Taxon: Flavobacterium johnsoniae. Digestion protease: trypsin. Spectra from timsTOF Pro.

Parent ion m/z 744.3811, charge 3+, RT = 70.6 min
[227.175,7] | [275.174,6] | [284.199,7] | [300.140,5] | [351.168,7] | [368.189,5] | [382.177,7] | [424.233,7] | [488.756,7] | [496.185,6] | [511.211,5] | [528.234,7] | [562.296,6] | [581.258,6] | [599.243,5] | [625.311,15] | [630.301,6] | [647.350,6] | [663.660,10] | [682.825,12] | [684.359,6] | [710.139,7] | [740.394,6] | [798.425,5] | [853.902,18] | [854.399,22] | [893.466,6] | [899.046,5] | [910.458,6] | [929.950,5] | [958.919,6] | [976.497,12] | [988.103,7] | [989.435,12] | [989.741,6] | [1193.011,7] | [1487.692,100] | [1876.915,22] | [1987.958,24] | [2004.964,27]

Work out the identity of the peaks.
y5: 647.350
y7++ +SI: 424.233
y8 +E: 976.497
y8++: 488.756
y10++ +WS: 625.311
y11++ +D: 682.825
y14++ +NDI: 853.902
y16 +GL: 1876.915
y17 +Q: 2004.964
b2 +LL: 227.175
y16-H2O++: 929.950
y17-NH3: 1987.958
y14++ 13C: 854.399

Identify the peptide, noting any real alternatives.
LLQGLNDIDWSESIKESQR - almost certain

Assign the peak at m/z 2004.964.
The peak at m/z 2004.964 is assigned to y17, which represents the last 17 residues (QGLNDIDWSESIKESQR), charge 1+.

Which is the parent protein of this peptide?
Leucine--tRNA ligase (leuS, A5FMG2), residues 270 to 288.

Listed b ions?
b2.